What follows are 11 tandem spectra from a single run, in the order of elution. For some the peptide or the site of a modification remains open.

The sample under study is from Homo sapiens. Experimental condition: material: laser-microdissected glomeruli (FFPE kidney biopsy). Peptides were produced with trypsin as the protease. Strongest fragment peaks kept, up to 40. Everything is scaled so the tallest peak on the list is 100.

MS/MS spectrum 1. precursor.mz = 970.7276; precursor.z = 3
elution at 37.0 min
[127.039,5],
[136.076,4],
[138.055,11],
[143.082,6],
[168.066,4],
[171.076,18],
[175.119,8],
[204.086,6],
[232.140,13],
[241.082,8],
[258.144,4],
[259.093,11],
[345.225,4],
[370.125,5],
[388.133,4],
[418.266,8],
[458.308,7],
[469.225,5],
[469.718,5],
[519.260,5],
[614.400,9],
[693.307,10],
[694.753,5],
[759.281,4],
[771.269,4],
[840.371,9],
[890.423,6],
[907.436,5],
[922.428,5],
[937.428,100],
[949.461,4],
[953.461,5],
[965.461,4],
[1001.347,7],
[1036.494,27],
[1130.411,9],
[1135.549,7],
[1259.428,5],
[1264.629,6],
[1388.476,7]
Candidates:
1. RSSTS[Phospho]GDTEEEEEEEVVPFSSDEQK (30%)
2. RSS[Phospho]TSGDTEEEEEEEVVPFSSDEQK (30%)
3. RS[Phospho]STSGDTEEEEEEEVVPFSSDEQK (25%)
4. RSST[Phospho]SGDTEEEEEEEVVPFSSDEQK (10%)
Positional isomers that this scan does not fully resolve.
Protein's organism: Homo sapiens
Assigned peaks under the best match: 693.307 y6, 840.371 y7, 937.428 y8, 469.225 y8^2, 1036.494 y9, 1135.549 y10, 1264.629 y11, 771.269 b7, 1001.347 b9, 1130.411 b10, 1259.428 b11, 1388.476 b12, 694.753 b12^2, 759.281 b13^2, 258.144 y2-NH3, 241.082 int(EE-H2O), 259.093 int(EE), 370.125 int(EEE-H2O), 388.133 int(EEE)

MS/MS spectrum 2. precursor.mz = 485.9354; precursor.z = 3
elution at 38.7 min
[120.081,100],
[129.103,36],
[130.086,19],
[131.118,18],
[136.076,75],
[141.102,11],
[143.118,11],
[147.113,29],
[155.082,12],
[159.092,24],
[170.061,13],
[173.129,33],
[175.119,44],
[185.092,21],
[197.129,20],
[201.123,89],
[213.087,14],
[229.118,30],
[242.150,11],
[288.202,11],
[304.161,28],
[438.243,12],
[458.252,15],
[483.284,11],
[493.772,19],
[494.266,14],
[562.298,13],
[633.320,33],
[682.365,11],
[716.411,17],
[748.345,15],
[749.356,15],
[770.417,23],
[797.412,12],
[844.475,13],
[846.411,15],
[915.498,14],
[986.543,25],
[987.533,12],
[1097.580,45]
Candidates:
1. DLLQAAQDK[Carbamidomethyl]LQR (65%)
2. DLLQAAQD[Carbamidomethyl]KLQR (5%)
Positional isomers that this scan does not fully resolve.
Assigned peaks under the best match: 175.119 y1, 716.411 y5, 844.475 y6, 915.498 y7, 458.252 y7^2, 986.543 y8, 493.772 y8^2, 229.118 b2, 1097.580 y9-NH3, 201.123 a2

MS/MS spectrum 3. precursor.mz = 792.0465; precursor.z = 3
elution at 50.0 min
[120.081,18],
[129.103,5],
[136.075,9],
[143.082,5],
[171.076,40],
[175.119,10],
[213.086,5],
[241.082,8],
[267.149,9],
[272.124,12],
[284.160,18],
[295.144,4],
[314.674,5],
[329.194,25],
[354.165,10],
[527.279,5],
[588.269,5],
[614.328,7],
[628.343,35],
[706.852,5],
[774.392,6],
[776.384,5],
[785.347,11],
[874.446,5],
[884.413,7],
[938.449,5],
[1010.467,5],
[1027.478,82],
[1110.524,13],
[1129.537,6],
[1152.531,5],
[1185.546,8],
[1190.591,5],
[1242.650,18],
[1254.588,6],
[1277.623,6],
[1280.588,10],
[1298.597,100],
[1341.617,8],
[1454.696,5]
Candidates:
1. KDLYAN[Deamidated]N[Deamidated]VLSGGTTM[Oxidation]YPGIADR (80%)
Assigned peaks: 175.119 y1, 628.343 y6, 314.674 y6^2, 938.449 y8, 1254.588 y12, 1341.617 y13, 1454.696 y14, 774.392 y7-NH3, 874.446 y8-CH4SO, 1190.591 y12-CH4SO, 1277.623 y13-CH4SO, 136.075 imm(Y)

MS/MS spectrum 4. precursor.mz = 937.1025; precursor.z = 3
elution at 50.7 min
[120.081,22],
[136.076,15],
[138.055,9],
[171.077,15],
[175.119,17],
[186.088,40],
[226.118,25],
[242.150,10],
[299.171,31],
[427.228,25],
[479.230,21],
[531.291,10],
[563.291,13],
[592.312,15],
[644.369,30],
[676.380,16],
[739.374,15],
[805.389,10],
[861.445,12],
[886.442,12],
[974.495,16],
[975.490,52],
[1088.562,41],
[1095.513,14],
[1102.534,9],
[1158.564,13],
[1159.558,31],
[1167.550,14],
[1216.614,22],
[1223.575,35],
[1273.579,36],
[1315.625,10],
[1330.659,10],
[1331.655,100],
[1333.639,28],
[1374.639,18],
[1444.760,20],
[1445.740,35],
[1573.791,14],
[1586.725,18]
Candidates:
1. HTGPGILSM[Oxidation]ANAGPN[Deamidated]TN[Deamidated]GSQFFIC[Carbamidomethyl]TAK (65%)
2. HTGPGILSM[Oxidation]ANAGPN[Deamidated]TNGSQ[Deamidated]FFIC[Carbamidomethyl]TAK (15%)
Positional isomers that this scan does not fully resolve.
Protein's organism: Homo sapiens
Assigned peaks under the best match: 479.230 y4, 592.312 y5, 739.374 y6, 886.442 y7, 1158.564 y10, 1273.579 y11, 1374.639 y12, 1586.725 y14, 563.291 b6, 676.380 b7, 1095.513 b11, 1223.575 b13, 226.118 int(AGP), 120.081 imm(F)

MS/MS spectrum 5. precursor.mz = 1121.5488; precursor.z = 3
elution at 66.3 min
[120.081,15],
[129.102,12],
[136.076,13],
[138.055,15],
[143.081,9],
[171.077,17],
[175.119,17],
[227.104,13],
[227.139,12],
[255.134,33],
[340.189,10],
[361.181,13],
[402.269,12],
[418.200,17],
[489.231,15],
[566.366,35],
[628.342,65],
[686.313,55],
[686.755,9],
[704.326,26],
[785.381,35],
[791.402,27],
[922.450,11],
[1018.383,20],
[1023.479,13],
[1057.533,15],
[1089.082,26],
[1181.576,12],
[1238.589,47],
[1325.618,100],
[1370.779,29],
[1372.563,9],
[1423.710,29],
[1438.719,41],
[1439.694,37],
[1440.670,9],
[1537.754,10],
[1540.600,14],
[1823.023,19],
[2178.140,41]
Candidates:
1. S[Formyl]C[Carbamidomethyl]DKTHTC[Carbamidomethyl]PPC[Carbamidomethyl]PAPELLGGPSVFLFPPKPK (15%)
2. SC[Carbamidomethyl]DK[Formyl]THTC[Carbamidomethyl]PPC[Carbamidomethyl]PAPELLGGPSVFLFPPKPK (15%)
Positional isomers that this scan does not fully resolve.
Assigned peaks under the best match: 566.366 y5, 1370.779 y13, 1823.023 y17, 1018.383 b8, 686.755 b11^2, 1540.600 b13, 1325.618 b24^2, 129.102 y1-H2O, 227.139 y2-NH3, 340.189 int(PEL), 120.081 imm(F)

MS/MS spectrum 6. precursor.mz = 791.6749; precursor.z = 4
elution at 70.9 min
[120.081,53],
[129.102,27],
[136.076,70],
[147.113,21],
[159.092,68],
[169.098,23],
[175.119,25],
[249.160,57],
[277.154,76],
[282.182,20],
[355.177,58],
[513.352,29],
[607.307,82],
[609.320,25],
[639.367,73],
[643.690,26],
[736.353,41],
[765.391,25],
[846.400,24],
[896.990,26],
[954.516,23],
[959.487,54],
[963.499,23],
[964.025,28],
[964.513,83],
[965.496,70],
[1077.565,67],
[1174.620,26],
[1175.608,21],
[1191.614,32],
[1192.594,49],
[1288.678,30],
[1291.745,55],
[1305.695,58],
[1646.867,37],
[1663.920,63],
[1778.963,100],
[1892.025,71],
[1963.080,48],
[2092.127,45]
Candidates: unidentified

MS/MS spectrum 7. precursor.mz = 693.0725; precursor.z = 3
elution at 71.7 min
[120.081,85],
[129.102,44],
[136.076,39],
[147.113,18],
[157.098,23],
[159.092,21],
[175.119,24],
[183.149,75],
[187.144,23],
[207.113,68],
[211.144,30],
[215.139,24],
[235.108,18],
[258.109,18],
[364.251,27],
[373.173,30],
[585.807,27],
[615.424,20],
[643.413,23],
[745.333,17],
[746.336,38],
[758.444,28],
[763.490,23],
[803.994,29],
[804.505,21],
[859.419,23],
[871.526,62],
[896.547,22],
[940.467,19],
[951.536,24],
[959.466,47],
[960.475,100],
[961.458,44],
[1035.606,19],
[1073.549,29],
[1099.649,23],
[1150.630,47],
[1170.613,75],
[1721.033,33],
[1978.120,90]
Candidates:
1. VGEANPK[Acetyl]LQKVLDALQAIK (60%)
2. VGEANPKLQK[Acetyl]VLDALQAIK (30%)
Positional isomers that this scan does not fully resolve.
Protein's organism: Homo sapiens
Assigned peaks under the best match: 147.113 y1, 643.413 y6, 758.444 y7, 871.526 y8, 803.994 y14^2, 1721.033 y15, 896.547 y16^2, 1978.120 y18, 157.098 b2, 129.102 a2, 258.109 int(GEA)

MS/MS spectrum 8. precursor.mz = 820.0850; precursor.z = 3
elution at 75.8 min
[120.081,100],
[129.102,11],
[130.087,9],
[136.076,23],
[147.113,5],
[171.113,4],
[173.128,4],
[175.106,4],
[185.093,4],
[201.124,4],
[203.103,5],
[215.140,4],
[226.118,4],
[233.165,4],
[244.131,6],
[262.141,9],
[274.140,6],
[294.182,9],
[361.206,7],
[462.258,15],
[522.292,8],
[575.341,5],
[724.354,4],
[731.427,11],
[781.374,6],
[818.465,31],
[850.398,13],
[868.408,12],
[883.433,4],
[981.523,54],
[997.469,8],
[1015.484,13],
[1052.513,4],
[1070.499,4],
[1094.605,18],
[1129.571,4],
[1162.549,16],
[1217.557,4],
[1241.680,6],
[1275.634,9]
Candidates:
1. TTPPVLDSDGSFFLYSK[Formyl]LTVDK (90%)
Bonds covered: 12 of 21
Assigned peaks: 147.113 y1, 262.141 y2, 361.206 y3, 462.258 y4, 575.341 y5, 731.427 y6, 818.465 y7, 981.523 y8, 1094.605 y9, 1241.680 y10, 203.103 b2, 1070.499 b11, 1217.557 b12, 129.102 y1-H2O, 130.087 y1-NH3, 244.131 y2-H2O, 185.093 b2-H2O, 175.106 a2, 173.128 int(TV-CO), 201.124 int(TV), 215.140 int(LT), 294.182 int(PPV), 522.292 int(PPVLD), 120.081 imm(F), 136.076 imm(Y)

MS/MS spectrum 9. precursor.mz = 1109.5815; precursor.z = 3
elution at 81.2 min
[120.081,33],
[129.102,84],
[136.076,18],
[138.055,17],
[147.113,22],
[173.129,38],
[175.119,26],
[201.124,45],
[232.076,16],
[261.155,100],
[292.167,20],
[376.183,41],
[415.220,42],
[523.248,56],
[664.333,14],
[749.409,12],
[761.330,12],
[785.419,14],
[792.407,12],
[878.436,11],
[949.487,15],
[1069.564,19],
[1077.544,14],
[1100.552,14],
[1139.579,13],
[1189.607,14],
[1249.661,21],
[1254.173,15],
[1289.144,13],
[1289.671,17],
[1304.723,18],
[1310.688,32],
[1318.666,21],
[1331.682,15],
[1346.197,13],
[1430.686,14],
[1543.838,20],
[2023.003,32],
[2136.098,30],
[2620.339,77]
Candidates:
1. SIVDYKPN[Deamidated]LDLLEQQHQLIQEALIFDNK with an M+1 precursor (60%)
2. SIVDYKPNLDLLEQQHQLIQ[Deamidated]EALIFDNK with an M+1 precursor (15%)
Assigned peaks under the best match: 147.113 y1, 261.155 y2, 376.183 y3, 523.248 y4, 749.409 y6, 949.487 y8, 1077.544 y9, 2620.339 y22, 1310.688 y22^2, 201.124 b2, 415.220 b4, 2023.003 b17, 2136.098 b18, 1289.144 b22^2, 129.102 y1-H2O, 1139.579 y19-NH3^2, 785.419 b7-H2O, 173.129 a2, 292.167 int(YK), 120.081 imm(F), 136.076 imm(Y)

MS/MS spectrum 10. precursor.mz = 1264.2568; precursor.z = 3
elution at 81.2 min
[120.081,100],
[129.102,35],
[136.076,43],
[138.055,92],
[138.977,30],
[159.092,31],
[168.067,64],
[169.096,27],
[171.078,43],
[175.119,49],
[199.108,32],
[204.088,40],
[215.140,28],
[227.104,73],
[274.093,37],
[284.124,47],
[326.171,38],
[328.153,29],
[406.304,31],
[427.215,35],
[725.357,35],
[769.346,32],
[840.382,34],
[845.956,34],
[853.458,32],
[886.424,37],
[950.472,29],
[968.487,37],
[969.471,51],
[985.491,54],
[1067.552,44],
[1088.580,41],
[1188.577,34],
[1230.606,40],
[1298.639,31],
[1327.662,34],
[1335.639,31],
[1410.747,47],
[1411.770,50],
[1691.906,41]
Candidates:
1. TPEVTC[Carbamidomethyl]VVVDVSQEDPEVQ[Deamidated]FNWYVDGVEVHNAK with an M+1 precursor (45%)
2. TPEVTC[Carbamidomethyl]VVVDVSQ[Deamidated]EDPEVQFNWYVDGVEVHNAK with an M+1 precursor (40%)
Protein's organism: Homo sapiens
Assigned peaks under the best match: 853.458 y8, 968.487 y9, 1067.552 y10, 1230.606 y11, 199.108 b2, 328.153 b3, 427.215 b4, 886.424 b8, 985.491 b9, 129.102 y1-H2O, 950.472 y9-H2O, 769.346 b7-H2O, 326.171 int(PEV), 120.081 imm(F), 136.076 imm(Y), 159.092 imm(W)

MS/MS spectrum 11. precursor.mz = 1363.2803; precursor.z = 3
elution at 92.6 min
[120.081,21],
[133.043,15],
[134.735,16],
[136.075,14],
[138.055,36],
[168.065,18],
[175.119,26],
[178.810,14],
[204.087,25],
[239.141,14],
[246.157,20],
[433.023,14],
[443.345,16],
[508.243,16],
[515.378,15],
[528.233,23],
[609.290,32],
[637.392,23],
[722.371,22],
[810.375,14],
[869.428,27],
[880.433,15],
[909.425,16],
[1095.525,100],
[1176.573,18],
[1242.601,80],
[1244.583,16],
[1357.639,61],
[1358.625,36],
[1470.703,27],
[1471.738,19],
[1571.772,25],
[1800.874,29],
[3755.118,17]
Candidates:
1. SLGQN[Deamidated]PTEAELQDM[Oxidation]INEVDADGNGTIDFPEFLTMMAR with an M+1 precursor (60%)
2. SLGQ[Deamidated]NPTEAELQDM[Oxidation]INEVDADGNGTIDFPEFLTMMAR with an M+1 precursor (20%)
Assigned peaks under the best match: 175.119 y1, 246.157 y2, 508.243 y4, 609.290 y5, 722.371 y6, 869.428 y7, 1095.525 y9, 1242.601 y10, 1357.639 y11, 1470.703 y12, 1571.772 y13, 810.375 b8-H2O, 528.233 int(PTEAE), 120.081 imm(F)